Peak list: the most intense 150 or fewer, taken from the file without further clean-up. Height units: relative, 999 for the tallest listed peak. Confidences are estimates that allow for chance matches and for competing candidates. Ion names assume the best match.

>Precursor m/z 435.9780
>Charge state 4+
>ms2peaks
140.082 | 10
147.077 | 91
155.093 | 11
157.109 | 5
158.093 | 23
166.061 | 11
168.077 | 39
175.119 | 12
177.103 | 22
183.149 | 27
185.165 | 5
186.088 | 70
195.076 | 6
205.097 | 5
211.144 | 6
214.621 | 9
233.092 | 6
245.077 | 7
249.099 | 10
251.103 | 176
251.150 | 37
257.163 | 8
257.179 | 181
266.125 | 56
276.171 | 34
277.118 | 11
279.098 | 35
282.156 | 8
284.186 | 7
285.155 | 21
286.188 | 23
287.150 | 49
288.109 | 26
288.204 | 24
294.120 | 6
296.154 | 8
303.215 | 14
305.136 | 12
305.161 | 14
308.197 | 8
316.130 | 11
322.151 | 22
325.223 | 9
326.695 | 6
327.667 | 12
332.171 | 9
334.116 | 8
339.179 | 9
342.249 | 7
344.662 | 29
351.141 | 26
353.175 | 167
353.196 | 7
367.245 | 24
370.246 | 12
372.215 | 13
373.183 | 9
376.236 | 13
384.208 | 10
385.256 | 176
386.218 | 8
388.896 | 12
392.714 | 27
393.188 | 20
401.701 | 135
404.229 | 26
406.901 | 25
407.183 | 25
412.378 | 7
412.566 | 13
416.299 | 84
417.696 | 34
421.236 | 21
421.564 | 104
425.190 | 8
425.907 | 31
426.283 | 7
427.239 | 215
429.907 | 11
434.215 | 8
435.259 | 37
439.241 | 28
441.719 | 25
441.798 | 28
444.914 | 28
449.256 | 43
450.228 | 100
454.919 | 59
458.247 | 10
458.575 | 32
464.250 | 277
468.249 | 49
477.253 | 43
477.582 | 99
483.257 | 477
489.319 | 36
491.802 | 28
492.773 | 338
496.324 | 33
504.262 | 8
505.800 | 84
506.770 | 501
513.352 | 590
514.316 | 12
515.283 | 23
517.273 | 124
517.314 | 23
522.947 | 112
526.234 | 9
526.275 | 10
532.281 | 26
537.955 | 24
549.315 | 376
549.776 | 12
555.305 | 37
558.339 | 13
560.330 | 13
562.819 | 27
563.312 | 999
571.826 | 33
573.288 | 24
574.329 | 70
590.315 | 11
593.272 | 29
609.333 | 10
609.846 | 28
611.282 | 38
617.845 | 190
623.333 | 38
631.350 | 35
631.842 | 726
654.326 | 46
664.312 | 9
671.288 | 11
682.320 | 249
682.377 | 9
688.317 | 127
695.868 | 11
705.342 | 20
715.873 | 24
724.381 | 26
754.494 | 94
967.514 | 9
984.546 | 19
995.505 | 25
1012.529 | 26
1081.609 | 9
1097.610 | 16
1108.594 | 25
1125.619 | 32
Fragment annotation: y(1) at 147.077, b(3)²⁺ at 214.621, b(4)²⁺ at 296.154, b(5) at 705.342, b(5)²⁺ at 353.175, b(6)²⁺ at 401.701, b(7)²⁺ at 450.228, b(8) at 1012.529, b(8)²⁺ at 506.770, b(9) at 1125.619, b(9)²⁺ at 563.312, b(10)²⁺ at 631.842, b(10)³⁺ at 421.564, b(11)²⁺ at 695.868, b(11)³⁺ at 464.250, b(12)²⁺ at 724.381, b(12)³⁺ at 483.257, b(13)³⁺ at 532.281, y(2)-NH3 at 277.118, b(4)-H2O at 573.288, b(4)-H2O²⁺ at 287.150, b(5)-NH3 at 688.317, b(5)-NH3²⁺ at 344.662, b(6)-NH3²⁺ at 393.188, b(7)-NH3²⁺ at 441.719, b(8)-NH3 at 995.505, b(9)-NH3 at 1108.594, b(10)-NH3²⁺ at 623.333, b(12)-NH3²⁺ at 715.873, QG-CO internal at 158.093, GF-CO internal at 177.103, PI-CO internal at 183.149, QG internal at 186.088, GF internal at 205.097, PI internal at 211.144, IH internal at 251.150, HQ internal at 266.125, PPI internal at 308.197, RYN internal at 434.215, PPIIH internal at 558.339, RRYN internal at 590.315
Sequence: DRRYNPPIIHQGFQ [near certain]
Error: -1.5 ppm; Intensity explained: 47%; Bonds covered: 11 of 13; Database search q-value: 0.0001; Protein's organism: Mus musculus; Measured neutral mass: 1739.883 Da

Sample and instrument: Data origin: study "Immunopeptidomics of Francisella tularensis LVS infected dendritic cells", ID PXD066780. Protease: none. The measurements were made on Q Exactive.